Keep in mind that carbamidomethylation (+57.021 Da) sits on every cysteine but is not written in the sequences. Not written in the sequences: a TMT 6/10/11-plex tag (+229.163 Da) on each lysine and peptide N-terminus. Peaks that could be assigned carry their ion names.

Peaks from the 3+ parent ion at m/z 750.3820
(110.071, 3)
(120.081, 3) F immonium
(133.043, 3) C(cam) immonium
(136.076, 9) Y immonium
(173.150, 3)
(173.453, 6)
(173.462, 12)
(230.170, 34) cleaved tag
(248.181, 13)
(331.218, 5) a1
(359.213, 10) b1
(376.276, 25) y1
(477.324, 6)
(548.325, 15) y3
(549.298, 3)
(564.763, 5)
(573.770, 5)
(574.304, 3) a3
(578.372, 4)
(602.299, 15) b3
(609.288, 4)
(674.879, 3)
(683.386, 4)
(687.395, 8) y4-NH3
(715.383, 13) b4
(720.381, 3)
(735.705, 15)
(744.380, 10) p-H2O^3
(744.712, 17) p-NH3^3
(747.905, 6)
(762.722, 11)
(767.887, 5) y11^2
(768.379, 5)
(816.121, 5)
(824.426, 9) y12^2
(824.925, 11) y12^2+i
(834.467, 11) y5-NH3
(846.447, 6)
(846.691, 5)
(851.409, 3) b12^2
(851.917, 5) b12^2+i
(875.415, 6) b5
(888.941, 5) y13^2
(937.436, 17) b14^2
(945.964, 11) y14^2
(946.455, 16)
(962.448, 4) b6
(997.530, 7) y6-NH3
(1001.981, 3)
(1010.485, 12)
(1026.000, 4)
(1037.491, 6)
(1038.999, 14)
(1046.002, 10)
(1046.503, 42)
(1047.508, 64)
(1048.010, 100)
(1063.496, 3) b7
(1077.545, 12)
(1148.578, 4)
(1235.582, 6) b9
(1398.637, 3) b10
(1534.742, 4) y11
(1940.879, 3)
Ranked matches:
- ENELCSTTAYFRGDK (99%)
PTMs: only the fixed ones
Mass error: +1.9 ppm
Share of listed intensity explained: 40%
Bonds covered: 11 of 14
Protein match: Prostate and testis expressed protein 4 (PATE4, P0C8F1)
Position in protein: 47-61
Residues the ladder does not order: T8-A9, F11-R12, G13-D14

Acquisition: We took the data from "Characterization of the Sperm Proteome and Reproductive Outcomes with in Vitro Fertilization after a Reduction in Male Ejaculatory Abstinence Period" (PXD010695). The sample was sourced from Homo sapiens. Recorded for this sample: material: sperm from semen; clinical group: normal. The proteins had been digested by trypsin. The instrument in this experiment was Orbitrap Fusion; ions were fragmented by HCD.